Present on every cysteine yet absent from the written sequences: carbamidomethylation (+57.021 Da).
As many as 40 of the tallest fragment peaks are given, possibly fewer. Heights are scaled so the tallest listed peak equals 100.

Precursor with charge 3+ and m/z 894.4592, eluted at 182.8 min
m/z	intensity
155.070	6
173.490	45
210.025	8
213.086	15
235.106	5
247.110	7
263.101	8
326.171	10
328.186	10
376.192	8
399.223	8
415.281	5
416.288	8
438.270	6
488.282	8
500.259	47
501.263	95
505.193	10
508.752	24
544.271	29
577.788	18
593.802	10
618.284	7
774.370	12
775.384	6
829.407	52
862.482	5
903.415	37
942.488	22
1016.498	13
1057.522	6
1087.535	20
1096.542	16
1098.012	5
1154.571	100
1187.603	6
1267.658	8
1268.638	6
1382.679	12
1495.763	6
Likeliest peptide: M(+15.99)VEEIGVELAVLDLPDLPEDELAR, 99%
Modified residues: oxidation on M1 | Formula: C117H193N27O42S | Calculated monoisotopic mass: 2680.3517 Da | Precursor error: +1.5 ppm | Intensity explained: 52% | Backbone bonds with an ion: 15 of 23 | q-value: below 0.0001 | Organism: Mus musculus | Order taken from the database: M1-V2, G6-V7, P18-D20, E21-R24
Marked peaks: 1154.571 is y10, 829.407 is y7, 903.415 is b8, 942.488 is y8, 1087.535 is b10, 577.788 is y10 2+, 213.086 is PD internal, 1016.498 is b9, 774.370 is b7, 1382.679 is y12, 328.186 is VLD internal, 505.193 is b4, 326.171 is DLP internal, 399.223 is EIGV internal, 488.282 is y4, 1267.658 is y11, 247.110 is b2, 618.284 is b5, 1057.522 is y9, 1495.763 is y13

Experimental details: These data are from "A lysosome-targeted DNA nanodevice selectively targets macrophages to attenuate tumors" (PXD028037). Species sampled: Mus musculus. The enzyme used for digestion was trypsin. Fragment spectra were generated by HCD and measured on Orbitrap Fusion Lumos.